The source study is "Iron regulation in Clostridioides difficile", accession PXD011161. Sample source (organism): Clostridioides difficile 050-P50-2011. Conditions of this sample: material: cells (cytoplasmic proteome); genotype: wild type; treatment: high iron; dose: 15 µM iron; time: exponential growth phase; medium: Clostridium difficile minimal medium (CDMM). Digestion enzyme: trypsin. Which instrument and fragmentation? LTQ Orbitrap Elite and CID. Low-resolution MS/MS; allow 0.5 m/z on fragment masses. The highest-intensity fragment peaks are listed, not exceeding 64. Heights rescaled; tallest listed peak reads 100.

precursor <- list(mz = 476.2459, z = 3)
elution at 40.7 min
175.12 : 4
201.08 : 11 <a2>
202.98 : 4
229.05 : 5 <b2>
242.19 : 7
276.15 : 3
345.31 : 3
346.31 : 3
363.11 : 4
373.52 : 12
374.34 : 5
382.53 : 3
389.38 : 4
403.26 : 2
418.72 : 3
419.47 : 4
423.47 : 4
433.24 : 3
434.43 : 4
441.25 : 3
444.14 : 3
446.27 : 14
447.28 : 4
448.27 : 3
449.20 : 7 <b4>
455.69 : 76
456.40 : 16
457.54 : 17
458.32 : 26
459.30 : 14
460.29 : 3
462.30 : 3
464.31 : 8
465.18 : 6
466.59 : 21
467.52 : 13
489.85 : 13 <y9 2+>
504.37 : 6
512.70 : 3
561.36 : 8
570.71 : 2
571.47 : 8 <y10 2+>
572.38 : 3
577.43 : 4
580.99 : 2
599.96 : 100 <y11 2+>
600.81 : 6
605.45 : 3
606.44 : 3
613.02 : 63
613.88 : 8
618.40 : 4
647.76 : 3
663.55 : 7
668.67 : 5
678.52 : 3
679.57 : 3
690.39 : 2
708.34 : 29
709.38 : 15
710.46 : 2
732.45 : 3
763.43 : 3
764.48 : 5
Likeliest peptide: DLGYGTGVYKEPK [90%]
Mods: none; Calculated mass: 1425.7140 Da; Precursor mass error: +1.3 ppm; Intensity explained: 22%; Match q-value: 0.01